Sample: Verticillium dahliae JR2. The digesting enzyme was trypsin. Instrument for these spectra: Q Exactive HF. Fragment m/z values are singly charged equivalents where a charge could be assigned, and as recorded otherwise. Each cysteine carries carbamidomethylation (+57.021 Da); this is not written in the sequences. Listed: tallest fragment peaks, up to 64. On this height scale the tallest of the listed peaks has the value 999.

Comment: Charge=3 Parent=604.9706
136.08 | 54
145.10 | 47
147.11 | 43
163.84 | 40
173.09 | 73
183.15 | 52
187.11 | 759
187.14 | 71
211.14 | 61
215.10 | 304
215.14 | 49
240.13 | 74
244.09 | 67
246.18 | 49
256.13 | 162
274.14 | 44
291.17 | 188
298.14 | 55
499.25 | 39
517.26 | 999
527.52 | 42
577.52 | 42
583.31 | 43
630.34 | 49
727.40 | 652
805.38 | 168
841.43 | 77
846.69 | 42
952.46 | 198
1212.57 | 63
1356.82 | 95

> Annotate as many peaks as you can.
y1 +K	147.11
y3 +GS	291.17
y5 +PE	517.26
y6 +L	630.34
y7 +P	727.40
y8 +N	841.43
y11 +DQQ	1212.57
b2 +DV	215.10
y3-NH3	274.14
y5-H2O	499.25
y9-NH3	952.46
b3-H2O	298.14
b6-H2O	583.31
a2	187.11
TA-CO internal	145.10
TA internal	173.09
PL-CO internal	183.15
TI-CO internal	187.14
PL internal	211.14
TI internal	215.14
DQ internal	244.09

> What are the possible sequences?
1. DVTATIDQQNPLPEGSK: 0.99

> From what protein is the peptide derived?
Vacuolar ATP synthase subunit E (BJF96_g3762, A0A2J8EQU3), residues 165 to 181.